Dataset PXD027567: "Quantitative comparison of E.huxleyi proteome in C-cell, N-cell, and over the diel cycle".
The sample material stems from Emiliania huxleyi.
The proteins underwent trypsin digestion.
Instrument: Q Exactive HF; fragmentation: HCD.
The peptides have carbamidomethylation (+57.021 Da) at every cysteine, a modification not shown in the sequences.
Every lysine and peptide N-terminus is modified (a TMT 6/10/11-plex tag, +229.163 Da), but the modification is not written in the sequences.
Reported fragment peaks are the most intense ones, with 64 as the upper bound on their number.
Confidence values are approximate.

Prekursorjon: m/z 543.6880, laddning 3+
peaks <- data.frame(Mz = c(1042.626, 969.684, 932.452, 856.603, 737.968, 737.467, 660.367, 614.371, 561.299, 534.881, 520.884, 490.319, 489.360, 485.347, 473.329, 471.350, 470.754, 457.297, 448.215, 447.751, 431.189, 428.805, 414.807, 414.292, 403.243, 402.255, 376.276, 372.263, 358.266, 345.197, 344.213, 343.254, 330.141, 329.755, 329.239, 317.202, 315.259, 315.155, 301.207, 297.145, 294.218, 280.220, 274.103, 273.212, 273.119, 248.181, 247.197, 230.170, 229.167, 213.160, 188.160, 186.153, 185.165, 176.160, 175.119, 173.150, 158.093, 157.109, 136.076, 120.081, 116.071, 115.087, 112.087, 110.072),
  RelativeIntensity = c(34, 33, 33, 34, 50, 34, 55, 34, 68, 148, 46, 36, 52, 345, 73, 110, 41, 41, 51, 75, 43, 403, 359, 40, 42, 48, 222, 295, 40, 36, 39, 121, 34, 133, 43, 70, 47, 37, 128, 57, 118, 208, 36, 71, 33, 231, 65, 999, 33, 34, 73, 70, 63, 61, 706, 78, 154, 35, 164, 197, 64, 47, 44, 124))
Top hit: KVGLLVITGDR
P(correct): 0.99
Also possible: -
PTMs: only the fixed ones
Formula: C68[13C]8H135N17[15N]2O19
Explained intensity: 50%
Bonds covered: 7 of 10
From protein: F-ATPase gamma subunit (ATPase, R1DKU4)
Fragment ions:
175.12 → y1
448.22 → y4
561.30 → y5
660.37 → y6
1042.63 → y10
294.22 → b1(2+)
372.26 → b3(2+)
856.60 → b4
428.81 → b4(2+)
969.68 → b5
485.35 → b5(2+)
534.88 → b6(2+)
157.11 → y1-18
158.09 → y1-17
273.12 → y2-17
330.14 → y3-17
431.19 → y4-17
274.10 → int(TGD)
112.09 → imm R-17
230.17 → tag ion